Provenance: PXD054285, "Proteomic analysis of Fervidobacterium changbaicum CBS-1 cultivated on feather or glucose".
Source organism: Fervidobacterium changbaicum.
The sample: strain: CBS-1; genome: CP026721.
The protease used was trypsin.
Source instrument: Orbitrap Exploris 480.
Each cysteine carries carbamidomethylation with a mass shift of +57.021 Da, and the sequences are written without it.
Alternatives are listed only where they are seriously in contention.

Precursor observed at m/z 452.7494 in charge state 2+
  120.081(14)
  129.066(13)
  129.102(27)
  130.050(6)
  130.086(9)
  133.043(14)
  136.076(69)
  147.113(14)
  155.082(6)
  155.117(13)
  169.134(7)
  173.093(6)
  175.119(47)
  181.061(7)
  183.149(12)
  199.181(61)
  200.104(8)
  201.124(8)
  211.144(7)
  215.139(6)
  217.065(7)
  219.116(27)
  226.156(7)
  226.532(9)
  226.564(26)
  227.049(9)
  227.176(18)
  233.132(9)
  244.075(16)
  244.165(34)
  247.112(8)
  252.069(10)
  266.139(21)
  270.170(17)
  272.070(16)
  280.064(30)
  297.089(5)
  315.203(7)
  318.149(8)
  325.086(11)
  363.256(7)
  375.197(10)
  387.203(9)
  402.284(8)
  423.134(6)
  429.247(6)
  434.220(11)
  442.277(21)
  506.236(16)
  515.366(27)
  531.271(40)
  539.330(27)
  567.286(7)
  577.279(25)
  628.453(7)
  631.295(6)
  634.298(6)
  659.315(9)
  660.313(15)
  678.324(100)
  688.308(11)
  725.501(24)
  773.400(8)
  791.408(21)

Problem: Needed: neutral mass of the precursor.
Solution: Take the m/z, subtract 1.00728, multiply what remains by 2, and you get 903.484 Da.

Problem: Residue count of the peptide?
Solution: 8 amino acid residues.

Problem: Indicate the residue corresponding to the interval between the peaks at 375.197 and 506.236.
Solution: The match is methionine (M): gap 131.039, residue mass 131.040.

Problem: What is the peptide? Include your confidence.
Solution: ILTAMAER [0.99]

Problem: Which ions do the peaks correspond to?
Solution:
| m/z | ion |
|---|---|
| 678.324 | y6 |
| 199.181 | a2 |
| 175.119 | y1 |
| 577.279 | y5 |
| 791.408 | y7 |
| 227.176 | b2 |
| 506.236 | y4 |
| 660.313 | y6-H2O |
| 375.197 | y3 |
| 387.203 | y7-H2O(2+) |
| 773.400 | y7-H2O |
Probably mixed in: M[+15.9949]VAAGANPILVKR (3+, m/z 452.60): b2 247.112, b3 318.149, y3 402.284, y4 515.366, y5 628.453, y6 725.501